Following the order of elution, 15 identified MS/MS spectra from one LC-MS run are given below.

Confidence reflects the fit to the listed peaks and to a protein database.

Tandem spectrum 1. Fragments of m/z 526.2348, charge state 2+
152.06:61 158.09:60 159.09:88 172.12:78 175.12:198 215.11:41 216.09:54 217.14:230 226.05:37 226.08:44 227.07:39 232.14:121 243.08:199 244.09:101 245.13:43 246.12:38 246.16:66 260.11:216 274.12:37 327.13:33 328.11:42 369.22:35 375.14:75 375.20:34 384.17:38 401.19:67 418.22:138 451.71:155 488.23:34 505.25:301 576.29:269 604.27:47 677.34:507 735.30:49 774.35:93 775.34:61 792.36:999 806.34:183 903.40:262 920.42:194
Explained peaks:
175.12: y1
232.14: y2
418.22: y3
505.25: y4
576.29: y5
677.34: y6
792.36: y7
920.42: y8
260.11: b2
375.14: b3
158.09: y1-NH3
215.11: y2-NH3
401.19: y3-NH3
488.23: y4-NH3
774.35: y7-H2O
903.40: y8-NH3
451.71: y8-H2O 2+
243.08: b2-NH3
244.09: internal QD
246.12: internal SW-CO
274.12: internal SW
159.09: immonium W
Putative peptide: MQDTASWGR (high)
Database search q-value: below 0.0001
Species: Ruegeria pomeroyi
Looks chimeric with: MIAMNDEAR/2 at m/z 525.74, with b2 245.13, y2 246.16, y3 375.20, y5 604.27, y6 735.30, y7 806.34

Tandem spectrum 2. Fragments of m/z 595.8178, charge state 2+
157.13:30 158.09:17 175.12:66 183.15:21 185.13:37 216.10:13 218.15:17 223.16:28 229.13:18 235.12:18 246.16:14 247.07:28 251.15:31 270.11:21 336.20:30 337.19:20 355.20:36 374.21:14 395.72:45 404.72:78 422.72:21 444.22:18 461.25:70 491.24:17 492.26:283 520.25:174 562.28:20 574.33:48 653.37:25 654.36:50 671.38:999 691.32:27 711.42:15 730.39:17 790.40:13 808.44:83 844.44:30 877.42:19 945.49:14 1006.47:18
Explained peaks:
175.12: y1
246.16: y2
374.21: y3
461.25: y4
574.33: y5
671.38: y6
336.20: y6 2+
808.44: y7
404.72: y7 2+
270.11: b3
520.25: b5
730.39: b7
945.49: b9
158.09: y1-NH3
229.13: y2-NH3
444.22: y4-NH3
653.37: y6-H2O
654.36: y6-NH3
395.72: y7-H2O 2+
492.26: a5
216.10: internal SQ
223.16: internal LH-CO
235.12: internal HP
251.15: internal LH
Putative peptide: [Gln->pyro-Glu]-QGTLHPISQAR (high)
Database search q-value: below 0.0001
Species: Ruegeria pomeroyi
Looks chimeric with: LAESVEASADAK/2 at m/z 595.80, with b2 185.13, y2 218.15, y5 491.24, y6 562.28, y7 691.32, y9 877.42, y10 1006.47

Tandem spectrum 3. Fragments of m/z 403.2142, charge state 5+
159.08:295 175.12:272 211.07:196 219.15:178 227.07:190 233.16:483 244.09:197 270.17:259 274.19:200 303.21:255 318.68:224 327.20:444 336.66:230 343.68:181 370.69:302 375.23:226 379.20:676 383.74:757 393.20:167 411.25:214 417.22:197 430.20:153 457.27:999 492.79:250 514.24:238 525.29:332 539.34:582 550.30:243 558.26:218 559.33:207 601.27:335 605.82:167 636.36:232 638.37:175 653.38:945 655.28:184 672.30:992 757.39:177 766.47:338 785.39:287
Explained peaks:
303.21: y2
539.34: y4
270.17: y4 2+
653.38: y5
327.20: y5 2+
766.47: y6
383.74: y6 2+
457.27: y7 2+
492.79: y8 2+
550.30: y9 2+
159.08: b2
430.20: b4
558.26: b5
672.30: b6
336.66: b6 2+
785.39: b7
393.20: b7 2+
636.36: y5-NH3
318.68: y5-NH3 2+
375.23: y6-NH3 2+
605.82: y10-NH3 2+
655.28: b6-NH3
757.39: a7
244.09: internal QD
514.24: internal DRQN
Putative peptide: ASDRQNLQDAFLNHVRK (high)
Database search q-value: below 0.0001
Species: Ruegeria pomeroyi

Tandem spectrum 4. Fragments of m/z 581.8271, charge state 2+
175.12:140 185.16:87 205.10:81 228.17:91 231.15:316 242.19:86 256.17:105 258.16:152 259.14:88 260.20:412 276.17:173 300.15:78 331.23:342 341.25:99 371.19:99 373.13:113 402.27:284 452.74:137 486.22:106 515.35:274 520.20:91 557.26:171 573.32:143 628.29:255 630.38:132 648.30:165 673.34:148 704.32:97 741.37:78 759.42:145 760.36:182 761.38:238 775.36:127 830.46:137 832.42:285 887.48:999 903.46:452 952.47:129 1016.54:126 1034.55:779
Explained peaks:
260.20: y2
331.23: y3
402.27: y4
515.35: y5
630.38: y6
759.42: y7
830.46: y8
887.48: y9
1034.55: y10
276.17: b2
648.30: b6
761.38: b7
832.42: b8
903.46: b9
1016.54: b10
242.19: y2-H2O
258.16: b2-H2O
259.14: b2-NH3
573.32: parent-NH3 2+
205.10: internal FG
256.17: internal LAA
300.15: internal DLA
371.19: internal DLAA
373.13: internal GAED
Putative peptide: KFGAEDLAALK (high)
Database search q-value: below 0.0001
Species: Ruegeria pomeroyi

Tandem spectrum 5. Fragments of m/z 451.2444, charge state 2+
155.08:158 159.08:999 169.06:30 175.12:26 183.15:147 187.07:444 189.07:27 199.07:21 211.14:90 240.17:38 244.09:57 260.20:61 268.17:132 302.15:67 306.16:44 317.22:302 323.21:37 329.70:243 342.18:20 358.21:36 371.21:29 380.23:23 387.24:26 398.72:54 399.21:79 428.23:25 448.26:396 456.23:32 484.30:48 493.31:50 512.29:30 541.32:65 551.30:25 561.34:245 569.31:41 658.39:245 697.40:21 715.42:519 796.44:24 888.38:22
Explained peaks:
260.20: y2
317.22: y3
448.26: y4
561.34: y5
658.39: y6
329.70: y6 2+
715.42: y7
358.21: y7 2+
187.07: b2
244.09: b3
169.06: b2-H2O
159.08: a2
155.08: internal GP
183.15: internal PL-CO
189.07: internal MG
211.14: internal PL
268.17: internal GPL
302.15: internal LMG
342.18: internal PLM
399.21: internal GPLM
512.29: internal PLMGL
Putative peptide: DAGPLMGLK (high)
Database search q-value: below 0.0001
Species: Ruegeria pomeroyi

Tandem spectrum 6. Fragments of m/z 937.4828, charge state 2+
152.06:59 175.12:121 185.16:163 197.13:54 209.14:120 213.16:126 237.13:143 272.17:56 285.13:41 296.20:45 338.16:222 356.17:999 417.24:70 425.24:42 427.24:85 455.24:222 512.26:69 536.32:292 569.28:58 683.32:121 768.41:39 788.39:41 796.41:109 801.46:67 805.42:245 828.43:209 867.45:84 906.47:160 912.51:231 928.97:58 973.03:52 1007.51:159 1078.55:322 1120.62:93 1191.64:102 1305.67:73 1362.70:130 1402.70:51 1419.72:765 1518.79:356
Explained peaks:
175.12: y1
536.32: y4
805.42: y7
906.47: y8
1007.51: y9
1078.55: y10
1191.64: y11
1305.67: y12
1362.70: y13
1419.72: y14
1518.79: y15
828.43: y16 2+
356.17: b3
455.24: b4
512.26: b5
569.28: b6
683.32: b7
796.41: b8
867.45: b9
788.39: y7-NH3
1402.70: y14-NH3
338.16: b3-H2O
427.24: a4
768.41: a8
928.97: parent-NH3 2+
209.14: internal HV-CO
237.13: internal HV
285.13: internal FH
Putative peptide: AFHVGGNIATTPGDVVYR (high)
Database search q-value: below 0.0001
Species: Ruegeria pomeroyi

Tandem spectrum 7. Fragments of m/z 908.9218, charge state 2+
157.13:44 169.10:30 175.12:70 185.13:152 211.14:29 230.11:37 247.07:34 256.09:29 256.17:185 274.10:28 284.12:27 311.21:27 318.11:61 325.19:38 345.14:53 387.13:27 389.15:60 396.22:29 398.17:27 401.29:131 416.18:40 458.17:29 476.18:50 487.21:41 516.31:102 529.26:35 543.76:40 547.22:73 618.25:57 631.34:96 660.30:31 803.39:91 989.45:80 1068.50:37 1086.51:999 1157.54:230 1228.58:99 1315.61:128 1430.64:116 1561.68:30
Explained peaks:
175.12: y1
401.29: y3
516.31: y4
631.34: y5
803.39: y7
989.45: y9
1086.51: y10
543.76: y10 2+
1157.54: y11
1228.58: y12
1315.61: y13
1430.64: y14
1561.68: y15
185.13: b2
256.17: b3
660.30: b7
1068.50: y10-H2O
157.13: a2
169.10: internal AP
230.11: internal SAA
247.07: internal MD
284.12: internal PGE
318.11: internal AMD
345.14: internal DSAA
389.15: internal AAMD
Putative peptide: IAAMDSAAPGEGDDDLLR (high)
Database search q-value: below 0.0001
Species: Ruegeria pomeroyi

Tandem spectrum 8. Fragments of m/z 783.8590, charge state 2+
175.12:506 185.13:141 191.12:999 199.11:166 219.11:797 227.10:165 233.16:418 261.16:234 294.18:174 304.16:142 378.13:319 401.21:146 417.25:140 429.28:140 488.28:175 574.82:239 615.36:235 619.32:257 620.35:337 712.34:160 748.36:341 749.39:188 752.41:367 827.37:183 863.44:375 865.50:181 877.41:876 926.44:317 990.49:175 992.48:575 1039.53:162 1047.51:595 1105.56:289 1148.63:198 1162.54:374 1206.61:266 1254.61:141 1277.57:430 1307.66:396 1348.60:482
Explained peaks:
175.12: y1
304.16: y2
417.25: y3
488.28: y4
619.32: y5
748.36: y6
877.41: y7
990.49: y8
1047.51: y9
1162.54: y10
1277.57: y11
1348.60: y12
219.11: b2
191.12: a2
185.13: internal AL
Putative peptide: AFADDGIEEMALER (high)
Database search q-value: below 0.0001
Species: Ruegeria pomeroyi
Looks chimeric with: LFTTLENEGFIQR/2 at m/z 784.41, with b2 261.16, y5 620.35, y6 749.39, y7 863.44, y8 992.48, y9 1105.56, y10 1206.61, y11 1307.66

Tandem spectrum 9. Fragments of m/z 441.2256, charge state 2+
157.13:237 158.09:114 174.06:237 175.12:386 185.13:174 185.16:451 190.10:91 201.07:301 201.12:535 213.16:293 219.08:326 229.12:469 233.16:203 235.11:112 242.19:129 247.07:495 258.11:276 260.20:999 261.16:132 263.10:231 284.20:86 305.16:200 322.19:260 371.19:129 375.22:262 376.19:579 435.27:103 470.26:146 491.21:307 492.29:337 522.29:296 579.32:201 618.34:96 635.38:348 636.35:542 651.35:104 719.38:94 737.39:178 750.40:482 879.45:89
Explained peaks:
260.20: y2
375.22: y3
522.29: y4
635.38: y5
750.40: y6
247.07: b2
242.19: y2-H2O
219.08: a2
376.19: internal DLF
491.21: internal DLFD
Putative peptide: MDLFDLK (high)
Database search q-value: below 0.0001
Species: Ruegeria pomeroyi
Looks chimeric with: VLAADLTGSGLFR/3 at m/z 440.58, with y1 175.12, b2 213.16, b3 284.20, y2 322.19, y3 435.27, b5 470.26, y4 492.29, y5 579.32, y6 636.35, y7 737.39

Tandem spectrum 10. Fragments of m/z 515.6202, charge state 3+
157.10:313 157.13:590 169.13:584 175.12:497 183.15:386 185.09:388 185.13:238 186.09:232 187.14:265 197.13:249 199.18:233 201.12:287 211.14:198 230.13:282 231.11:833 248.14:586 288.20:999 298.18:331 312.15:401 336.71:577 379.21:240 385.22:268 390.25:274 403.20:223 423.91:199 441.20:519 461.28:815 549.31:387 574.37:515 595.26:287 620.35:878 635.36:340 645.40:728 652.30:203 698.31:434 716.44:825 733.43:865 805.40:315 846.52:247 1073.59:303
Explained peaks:
390.25: y3
461.28: y4
574.37: y5
645.40: y6
716.44: y7
1073.59: y10
635.36: y12 2+
423.91: y12 3+
698.31: b6-H2O
248.14: a2
312.15: internal PVD
441.20: internal PVDE
Putative peptide: QFPVDEIAALASRK (high)
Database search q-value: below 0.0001
Species: Ruegeria pomeroyi
Looks chimeric with: SPILAAVFGR/2 at m/z 515.81, with y1 175.12, b2 185.09, b3 298.18, y3 379.21, y5 549.31, y6 620.35, y7 733.43, y8 846.52

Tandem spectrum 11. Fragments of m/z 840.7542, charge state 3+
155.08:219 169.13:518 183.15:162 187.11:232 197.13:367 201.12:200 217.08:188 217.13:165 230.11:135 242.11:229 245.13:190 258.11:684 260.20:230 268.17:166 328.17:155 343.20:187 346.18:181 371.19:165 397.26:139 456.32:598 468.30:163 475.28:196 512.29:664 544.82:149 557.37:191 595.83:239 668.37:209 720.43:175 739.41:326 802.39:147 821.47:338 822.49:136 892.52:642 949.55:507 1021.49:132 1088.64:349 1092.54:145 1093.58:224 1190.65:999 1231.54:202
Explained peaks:
260.20: y2
397.26: y3
468.30: y4
668.37: y6
739.41: y7
949.55: y9
475.28: y9 2+
1190.65: y12
595.83: y12 2+
258.11: b3
371.19: b4
230.11: a3
343.20: a4
242.11: internal PGS
Putative peptide: AADLFTQFDASYPGSPLAAEAHLK (fairly high)
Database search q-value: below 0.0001
Species: Ruegeria pomeroyi

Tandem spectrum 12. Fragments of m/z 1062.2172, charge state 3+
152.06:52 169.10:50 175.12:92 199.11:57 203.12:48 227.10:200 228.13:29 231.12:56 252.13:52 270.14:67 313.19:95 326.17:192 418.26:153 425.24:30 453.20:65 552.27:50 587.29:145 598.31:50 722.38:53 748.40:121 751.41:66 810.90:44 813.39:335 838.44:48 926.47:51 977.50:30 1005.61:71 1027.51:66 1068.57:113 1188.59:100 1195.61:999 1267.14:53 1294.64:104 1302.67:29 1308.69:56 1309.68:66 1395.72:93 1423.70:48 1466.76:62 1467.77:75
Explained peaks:
175.12: y1
587.29: y4
813.39: y6
926.47: y7
1027.51: y8
1195.61: y10
598.31: y10 2+
1308.69: y11
1395.72: y12
1466.76: y13
231.12: b2
1068.57: b10
1294.64: b12
203.12: a2
169.10: internal PA
199.11: internal PE-CO
227.10: internal PE
252.13: internal PAT-H2O
270.14: internal PAT
313.19: internal PSK
326.17: internal PEV
425.24: internal PEVV
453.20: internal PEPE
552.27: internal PEPEV
1309.68: y11 M+1
1467.77: y13 M+1
Putative peptide: VMSPSKPMPLPEPEVVASLPATLPEPWER (fairly high)
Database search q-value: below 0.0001
Species: Ruegeria pomeroyi

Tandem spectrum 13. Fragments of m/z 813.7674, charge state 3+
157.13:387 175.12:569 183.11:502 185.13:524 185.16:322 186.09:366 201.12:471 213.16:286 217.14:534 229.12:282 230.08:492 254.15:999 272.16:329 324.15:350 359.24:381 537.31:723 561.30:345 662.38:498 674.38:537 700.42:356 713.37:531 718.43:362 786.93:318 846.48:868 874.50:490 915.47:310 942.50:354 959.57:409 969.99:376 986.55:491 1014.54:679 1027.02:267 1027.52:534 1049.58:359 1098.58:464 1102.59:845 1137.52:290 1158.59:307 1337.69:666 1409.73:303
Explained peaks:
175.12: y1
359.24: y3
561.30: y5
674.38: y6
874.50: y8
1102.59: y10
713.37: y13 2+
915.47: b9
1014.54: b10
1337.69: b13
217.14: a2
986.55: a10
254.15: internal LSA-H2O
272.16: internal LSA
324.15: internal PPE
Putative peptide: MLSAAGIRDVPPEPMTVLSDLAR (fairly high)
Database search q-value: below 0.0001
Species: Ruegeria pomeroyi

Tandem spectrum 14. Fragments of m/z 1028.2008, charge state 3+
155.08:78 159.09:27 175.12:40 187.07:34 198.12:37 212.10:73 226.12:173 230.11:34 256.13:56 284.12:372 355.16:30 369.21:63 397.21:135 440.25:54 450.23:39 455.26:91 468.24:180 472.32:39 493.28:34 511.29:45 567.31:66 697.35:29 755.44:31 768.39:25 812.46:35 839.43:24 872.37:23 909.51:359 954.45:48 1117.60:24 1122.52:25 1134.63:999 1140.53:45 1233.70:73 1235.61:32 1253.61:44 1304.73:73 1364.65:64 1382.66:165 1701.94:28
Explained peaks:
175.12: y1
472.32: y4
755.44: y7
812.46: y8
909.51: y9
455.26: y9 2+
1134.63: y11
1233.70: y12
1304.73: y13
230.11: b3
511.29: b6
697.35: b8
768.39: b9
839.43: b10
954.45: b11
1140.53: b12
1253.61: b13
1382.66: b14
1117.60: y11-NH3
155.08: b2-H2O
212.10: b3-H2O
493.28: b6-H2O
1122.52: b12-H2O
1235.61: b13-H2O
1364.65: b14-H2O
187.07: internal AD
198.12: internal PQ-CO
226.12: internal PQ
256.13: internal TGP
284.12: internal EPG
355.16: internal PGEA
397.21: internal LEPG
468.24: internal PAIAD
567.31: internal PGEIAV
159.09: immonium W
Putative peptide: ATGPAIADAADWLEPGEIAVPQPGPGEALIR (high)
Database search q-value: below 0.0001
Species: Ruegeria pomeroyi

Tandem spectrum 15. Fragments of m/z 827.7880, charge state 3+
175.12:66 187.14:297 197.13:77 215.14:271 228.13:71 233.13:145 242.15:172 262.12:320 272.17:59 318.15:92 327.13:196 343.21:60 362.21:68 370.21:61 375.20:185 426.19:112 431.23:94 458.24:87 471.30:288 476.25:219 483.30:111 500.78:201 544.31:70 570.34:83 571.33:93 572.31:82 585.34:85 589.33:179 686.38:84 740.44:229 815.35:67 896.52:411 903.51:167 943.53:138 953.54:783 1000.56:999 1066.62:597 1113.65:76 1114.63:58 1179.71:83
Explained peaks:
175.12: y1
272.17: y2
343.21: y3
570.34: y5
740.44: y7
903.51: y8
1000.56: y9
500.78: y9 2+
1113.65: y10
242.15: b3
483.30: b6
943.53: b10
362.21: y7-NH3 2+
318.15: internal PYG
327.13: internal PND
431.23: internal IPYG
Putative peptide: GAIIGALTM[Oxidation]VPNDVIPYGLVQAPR (fairly high)
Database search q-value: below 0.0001
Species: Ruegeria pomeroyi
Looks chimeric with: TIFNILGPLTNPAGVK/2 at m/z 827.98, with b2 215.14, y5 471.30, b4 476.25, y6 585.34, b5 589.33, y7 686.38, y9 896.52, y10 953.54, y11 1066.62, y12 1179.71

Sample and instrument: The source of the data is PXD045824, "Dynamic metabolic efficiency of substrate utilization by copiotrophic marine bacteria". The study covers Alteromonas macleodii and Ruegeria pomeroyi DSS-3. Experimental condition: strain: DSS-3; material: cells; medium: glucose + acetate. Protease: trypsin. The measurements were made on Orbitrap Fusion.